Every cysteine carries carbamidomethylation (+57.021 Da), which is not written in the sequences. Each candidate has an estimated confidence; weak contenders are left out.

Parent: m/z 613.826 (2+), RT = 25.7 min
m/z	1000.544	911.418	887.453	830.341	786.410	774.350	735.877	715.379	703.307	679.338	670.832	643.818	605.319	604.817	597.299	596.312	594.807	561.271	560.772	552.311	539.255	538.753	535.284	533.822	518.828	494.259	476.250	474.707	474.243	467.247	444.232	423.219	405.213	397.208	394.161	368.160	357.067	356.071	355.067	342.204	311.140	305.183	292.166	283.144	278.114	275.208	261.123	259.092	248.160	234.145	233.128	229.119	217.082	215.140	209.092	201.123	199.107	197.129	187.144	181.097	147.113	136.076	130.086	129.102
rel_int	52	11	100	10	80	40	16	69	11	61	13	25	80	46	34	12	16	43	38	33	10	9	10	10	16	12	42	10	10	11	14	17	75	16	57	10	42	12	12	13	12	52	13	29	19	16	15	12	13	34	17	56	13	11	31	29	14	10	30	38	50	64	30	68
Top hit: EPLTAYNYKK
Estimated confidence: 99%
Formula: C57H87N13O17
Cleavages seen: 7 of 9
Organism: Homo sapiens
Neutral mass: 1225.637 Da
Stretches of unproven order: E1-P2, N7-Y8
Peaks accounted for:
147.113 → y(1)
275.208 → y(2)
552.311 → y(4)
715.379 → y(5)
786.410 → y(6)
887.453 → y(7)
444.232 → y(7)++
1000.544 → y(8)
129.102 → y(1)-H2O
130.086 → y(1)-NH3
535.284 → y(4)-NH3
209.092 → b(2)-H2O
423.219 → b(4)-H2O
494.259 → b(5)-H2O
199.107 → a(2)
604.817 → precursor-H2O++
605.319 → precursor-NH3++
136.076 → Y immonium

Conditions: Material from Homo sapiens was analysed. The protease here was trypsin. Note that fragmentation was by HCD.